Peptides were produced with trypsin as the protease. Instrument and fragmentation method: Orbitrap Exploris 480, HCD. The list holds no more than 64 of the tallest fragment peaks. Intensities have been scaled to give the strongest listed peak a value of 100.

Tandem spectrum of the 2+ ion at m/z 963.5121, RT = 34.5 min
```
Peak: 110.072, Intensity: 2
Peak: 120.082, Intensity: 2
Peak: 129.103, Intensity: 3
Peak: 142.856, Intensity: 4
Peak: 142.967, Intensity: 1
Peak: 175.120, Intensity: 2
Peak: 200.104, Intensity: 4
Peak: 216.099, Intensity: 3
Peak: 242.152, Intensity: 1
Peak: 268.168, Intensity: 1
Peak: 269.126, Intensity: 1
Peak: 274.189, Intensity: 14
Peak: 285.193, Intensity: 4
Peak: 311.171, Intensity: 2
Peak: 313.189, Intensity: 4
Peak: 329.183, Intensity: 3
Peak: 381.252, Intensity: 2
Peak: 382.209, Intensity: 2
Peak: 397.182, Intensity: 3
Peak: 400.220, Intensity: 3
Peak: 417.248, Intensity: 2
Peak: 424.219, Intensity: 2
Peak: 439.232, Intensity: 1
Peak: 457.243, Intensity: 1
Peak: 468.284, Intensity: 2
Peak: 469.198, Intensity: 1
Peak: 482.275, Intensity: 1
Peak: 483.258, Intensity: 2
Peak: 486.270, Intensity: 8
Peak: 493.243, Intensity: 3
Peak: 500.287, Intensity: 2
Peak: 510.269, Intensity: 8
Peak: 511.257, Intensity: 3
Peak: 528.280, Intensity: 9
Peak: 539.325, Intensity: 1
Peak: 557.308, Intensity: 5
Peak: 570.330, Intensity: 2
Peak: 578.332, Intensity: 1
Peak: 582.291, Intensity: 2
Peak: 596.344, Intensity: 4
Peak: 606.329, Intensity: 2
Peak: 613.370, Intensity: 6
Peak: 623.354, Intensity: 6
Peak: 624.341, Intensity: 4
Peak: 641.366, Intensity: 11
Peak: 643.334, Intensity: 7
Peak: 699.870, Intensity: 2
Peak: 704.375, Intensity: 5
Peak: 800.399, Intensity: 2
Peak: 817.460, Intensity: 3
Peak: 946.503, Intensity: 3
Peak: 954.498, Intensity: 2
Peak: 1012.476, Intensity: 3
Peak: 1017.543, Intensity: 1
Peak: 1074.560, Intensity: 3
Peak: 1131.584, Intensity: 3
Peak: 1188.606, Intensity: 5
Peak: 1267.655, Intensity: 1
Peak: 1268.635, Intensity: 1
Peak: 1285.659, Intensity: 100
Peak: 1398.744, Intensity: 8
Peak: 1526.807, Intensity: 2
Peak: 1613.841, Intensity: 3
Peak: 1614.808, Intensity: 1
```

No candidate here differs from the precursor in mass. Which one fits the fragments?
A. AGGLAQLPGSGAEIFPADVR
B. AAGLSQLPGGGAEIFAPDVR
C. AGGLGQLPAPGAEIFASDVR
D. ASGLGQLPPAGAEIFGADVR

It is B, AAGLSQLPGGGAEIFAPDVR. For the b and y ions, the match counts are 8 for A, 22 for B, 2 for C and 4 for D.

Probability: 99%
Ion assignments: y1 +R 175.120, y2 +V 274.189, y4 +PD 486.270, y5 +A 557.308, y6 +F 704.375, y7 +I 817.460, y8 +E 946.503, y9 +A 1017.543, y10 +G 1074.560, y11 +G 1131.584, y12 +G 1188.606, y13 +P 1285.659, y13^2 643.334, y14 +L 1398.744, y14^2 699.870, y15 +Q 1526.807, y16 +S 1613.841, b3 +AAG 200.104, b4 +L 313.189, b5 +S 400.220, b6 +Q 528.280, b7 +L 641.366, y13-H2O 1267.655, y13-NH3 1268.635, b5-H2O 382.209, b6-H2O 510.269, b6-NH3 511.257, b7-H2O 623.354, b7-NH3 624.341, a4 285.193, a6 500.287, a7 613.370, parent-H2O^2 954.498, int SQ 216.099, int QL 242.152, int LPG 268.168, int PGGG 269.126, int LSQ-H2O 311.171, int LSQ 329.183, imm. F 120.082